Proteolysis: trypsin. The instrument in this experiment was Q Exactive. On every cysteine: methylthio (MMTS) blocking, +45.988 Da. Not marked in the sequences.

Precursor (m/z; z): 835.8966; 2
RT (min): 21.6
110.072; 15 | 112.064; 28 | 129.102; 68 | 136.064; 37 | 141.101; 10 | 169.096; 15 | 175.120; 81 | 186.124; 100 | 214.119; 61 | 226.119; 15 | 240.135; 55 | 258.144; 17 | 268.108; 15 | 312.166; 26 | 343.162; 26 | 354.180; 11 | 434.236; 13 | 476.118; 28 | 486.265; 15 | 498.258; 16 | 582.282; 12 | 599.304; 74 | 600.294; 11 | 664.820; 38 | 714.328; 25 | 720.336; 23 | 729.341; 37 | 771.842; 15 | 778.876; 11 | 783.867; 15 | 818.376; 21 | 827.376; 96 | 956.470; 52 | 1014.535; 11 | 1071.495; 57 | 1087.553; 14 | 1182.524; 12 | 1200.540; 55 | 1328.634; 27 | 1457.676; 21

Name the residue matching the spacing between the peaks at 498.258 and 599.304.
Observed 101.046, residue mass 101.048, matched to threonine (T).

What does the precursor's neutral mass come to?
It comes to 1669.779 Da, via (m/z − 1.00728) × 2.

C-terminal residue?
R = arginine.

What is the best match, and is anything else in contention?
- NVEKEDKNDTWHR (99%)

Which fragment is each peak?
110.072: H immonium | 175.120: y(1)+ | 186.124: a(2)+ | 214.119: b(2)+ | 240.135: EK-H2O internal | 258.144: EK internal | 343.162: b(3)+ | 498.258: y(3)+ | 582.282: b(5)-H2O+ | 599.304: y(4)+ | 600.294: b(5)+ | 664.820: y(10)++ | 714.328: y(5)+ | 720.336: y(11)-H2O++ | 729.341: y(11)++ | 778.876: y(12)++ | 956.470: y(7)+ | 1071.495: y(8)+ | 1182.524: y(9)-H2O+ | 1200.540: y(9)+ | 1328.634: y(10)+ | 1457.676: y(11)+